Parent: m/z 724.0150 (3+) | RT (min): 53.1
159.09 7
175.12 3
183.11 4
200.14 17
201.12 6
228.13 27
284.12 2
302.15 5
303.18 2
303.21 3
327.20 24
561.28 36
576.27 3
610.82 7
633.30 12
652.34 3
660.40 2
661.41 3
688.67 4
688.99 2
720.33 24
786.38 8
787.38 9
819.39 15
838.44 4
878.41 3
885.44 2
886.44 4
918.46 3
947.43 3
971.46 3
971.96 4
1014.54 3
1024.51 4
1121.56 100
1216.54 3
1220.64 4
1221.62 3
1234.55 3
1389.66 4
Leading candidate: EVWTQHPGESTVVSGGSEQR
ID confidence: very high
PTMs: none | Formula: C91H140N28O34 | Theoretical neutral mass: 2169.0087 Da | Precursor error: +6.7 ppm | Matched intensity: 25% | Protein: Cytoplasmic dynein 2 intermediate chain 1 (DYNC2I1, Q8WVS4) | Neutral mass: 2169.023 Da
Fragment annotation: 159.09: imm. W, 175.12: y1, 201.12: a2, 284.12: internal-PGE, 303.18: y2, 576.27: y5, 633.30: y6, 720.33: y7, 819.39: y8, 878.41: b7, 918.46: y9, 971.46: y18(2+), 971.96: y18(2+) isotope, 1234.55: b11-H2O, 1389.66: y14

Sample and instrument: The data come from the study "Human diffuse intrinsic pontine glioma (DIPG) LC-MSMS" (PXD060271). Material from Homo sapiens was analysed. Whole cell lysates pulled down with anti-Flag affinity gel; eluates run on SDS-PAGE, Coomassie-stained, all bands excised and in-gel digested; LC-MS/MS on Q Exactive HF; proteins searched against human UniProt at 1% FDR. Proteins were cut into peptides with trypsin. Tandem mass spectra were obtained on Q Exactive HF by means of HCD fragmentation.